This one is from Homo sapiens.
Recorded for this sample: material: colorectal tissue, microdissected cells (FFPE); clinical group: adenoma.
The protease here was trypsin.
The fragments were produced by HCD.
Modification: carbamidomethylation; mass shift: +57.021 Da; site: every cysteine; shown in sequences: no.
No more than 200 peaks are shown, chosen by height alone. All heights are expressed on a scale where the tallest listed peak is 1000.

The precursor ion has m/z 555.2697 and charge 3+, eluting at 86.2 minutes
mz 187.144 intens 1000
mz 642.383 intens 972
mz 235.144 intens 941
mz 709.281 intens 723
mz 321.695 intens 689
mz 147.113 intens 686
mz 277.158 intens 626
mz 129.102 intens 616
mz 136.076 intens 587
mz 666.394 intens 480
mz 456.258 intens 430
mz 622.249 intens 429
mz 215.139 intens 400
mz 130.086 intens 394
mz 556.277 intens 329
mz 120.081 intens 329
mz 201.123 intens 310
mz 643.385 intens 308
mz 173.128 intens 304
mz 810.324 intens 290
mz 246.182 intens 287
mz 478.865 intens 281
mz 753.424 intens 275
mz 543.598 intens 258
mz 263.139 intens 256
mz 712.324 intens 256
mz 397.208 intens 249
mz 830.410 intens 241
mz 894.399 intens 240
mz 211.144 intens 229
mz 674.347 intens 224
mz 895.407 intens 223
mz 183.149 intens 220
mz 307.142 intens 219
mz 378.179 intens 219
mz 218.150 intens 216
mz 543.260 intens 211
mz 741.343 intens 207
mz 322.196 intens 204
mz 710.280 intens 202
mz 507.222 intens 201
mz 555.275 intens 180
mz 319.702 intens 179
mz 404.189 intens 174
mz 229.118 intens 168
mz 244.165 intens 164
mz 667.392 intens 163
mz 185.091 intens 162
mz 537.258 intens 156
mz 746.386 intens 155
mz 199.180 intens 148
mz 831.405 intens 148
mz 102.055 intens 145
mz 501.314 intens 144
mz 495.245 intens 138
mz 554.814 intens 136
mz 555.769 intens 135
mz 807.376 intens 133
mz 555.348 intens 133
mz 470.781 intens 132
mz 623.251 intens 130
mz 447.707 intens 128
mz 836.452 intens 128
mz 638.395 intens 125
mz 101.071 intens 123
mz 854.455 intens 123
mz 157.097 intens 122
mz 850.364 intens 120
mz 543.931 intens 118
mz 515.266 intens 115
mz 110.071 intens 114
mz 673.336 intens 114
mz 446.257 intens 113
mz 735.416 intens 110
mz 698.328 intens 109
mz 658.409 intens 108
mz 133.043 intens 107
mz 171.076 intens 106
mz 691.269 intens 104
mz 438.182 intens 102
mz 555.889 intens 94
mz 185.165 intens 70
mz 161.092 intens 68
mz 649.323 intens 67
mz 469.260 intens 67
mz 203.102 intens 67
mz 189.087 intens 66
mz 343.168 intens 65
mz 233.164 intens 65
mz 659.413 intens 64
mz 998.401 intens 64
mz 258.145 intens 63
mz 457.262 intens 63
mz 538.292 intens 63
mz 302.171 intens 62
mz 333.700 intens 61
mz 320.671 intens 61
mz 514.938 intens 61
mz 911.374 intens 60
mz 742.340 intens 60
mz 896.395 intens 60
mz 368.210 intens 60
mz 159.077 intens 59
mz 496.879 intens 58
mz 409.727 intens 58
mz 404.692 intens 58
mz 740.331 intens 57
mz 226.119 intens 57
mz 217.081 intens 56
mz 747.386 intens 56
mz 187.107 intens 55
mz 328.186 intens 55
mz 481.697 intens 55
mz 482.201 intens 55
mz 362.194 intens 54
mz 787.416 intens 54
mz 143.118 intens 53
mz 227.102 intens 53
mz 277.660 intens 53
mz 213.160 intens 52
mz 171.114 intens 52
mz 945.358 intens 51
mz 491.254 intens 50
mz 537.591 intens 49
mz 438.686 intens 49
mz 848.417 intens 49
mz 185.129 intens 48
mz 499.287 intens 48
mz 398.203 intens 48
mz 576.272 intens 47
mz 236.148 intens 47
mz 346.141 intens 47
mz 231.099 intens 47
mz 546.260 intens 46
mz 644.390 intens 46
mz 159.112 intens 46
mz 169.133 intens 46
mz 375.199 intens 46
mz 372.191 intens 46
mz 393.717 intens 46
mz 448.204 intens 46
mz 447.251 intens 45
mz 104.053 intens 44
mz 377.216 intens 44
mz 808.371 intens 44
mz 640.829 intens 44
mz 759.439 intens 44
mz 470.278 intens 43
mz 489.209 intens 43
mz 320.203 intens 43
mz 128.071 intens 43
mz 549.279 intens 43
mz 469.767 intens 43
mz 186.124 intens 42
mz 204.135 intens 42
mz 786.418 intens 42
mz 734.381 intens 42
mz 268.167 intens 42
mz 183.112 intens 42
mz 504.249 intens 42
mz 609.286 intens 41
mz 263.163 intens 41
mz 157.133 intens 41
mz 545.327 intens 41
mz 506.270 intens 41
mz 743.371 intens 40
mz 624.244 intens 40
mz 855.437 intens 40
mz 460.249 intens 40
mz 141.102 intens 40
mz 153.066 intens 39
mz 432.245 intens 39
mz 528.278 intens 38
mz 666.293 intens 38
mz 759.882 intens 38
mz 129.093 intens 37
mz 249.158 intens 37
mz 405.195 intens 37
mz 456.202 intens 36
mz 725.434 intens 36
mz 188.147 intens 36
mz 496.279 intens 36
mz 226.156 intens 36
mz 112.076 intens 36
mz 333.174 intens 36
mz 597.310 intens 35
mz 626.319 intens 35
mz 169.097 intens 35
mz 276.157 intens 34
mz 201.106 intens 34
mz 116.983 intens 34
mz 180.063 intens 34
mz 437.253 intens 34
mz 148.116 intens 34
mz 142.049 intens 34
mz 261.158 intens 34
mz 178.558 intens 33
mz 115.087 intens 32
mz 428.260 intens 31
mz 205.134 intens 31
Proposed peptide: DARLPLSTTSN(deam)EACK (99%)
Modifications: deamidation on N11 | Elemental formula: C67H114N20O27S | Mass error: -0.6 ppm | Matched intensity: 29% | Stretches of unproven order: D1-R3
Interpreted peaks: immonium E = 102.06; y1-H2O = 129.10; y1-NH3 = 130.09; immonium C(cam) = 133.04; y1 = 147.11; y1 isotope = 148.12; a2 = 159.08; b5++ = 277.16; b5++ isotope = 277.66; internal LST = 302.17; y2 = 307.14; b6++ = 333.70; b3 = 343.17; y6-H2O++ = 346.14; b7-H2O++ = 368.21; b7++ = 377.22; y3 = 378.18; a4 = 428.26; b4 = 456.26; b4 isotope = 457.26; b9-H2O++ = 469.26; y4-H2O = 489.21; y4 = 507.22; y5 = 622.25; y5 isotope = 623.25; a6 = 638.40; b6 = 666.39; b6 isotope = 667.39; y6-H2O = 691.27; y6 = 709.28; y6 isotope = 710.28; b7-H2O = 735.42; b7 = 753.42; y7 = 810.32; b8-H2O = 836.45; y8 = 911.37; y9 = 998.40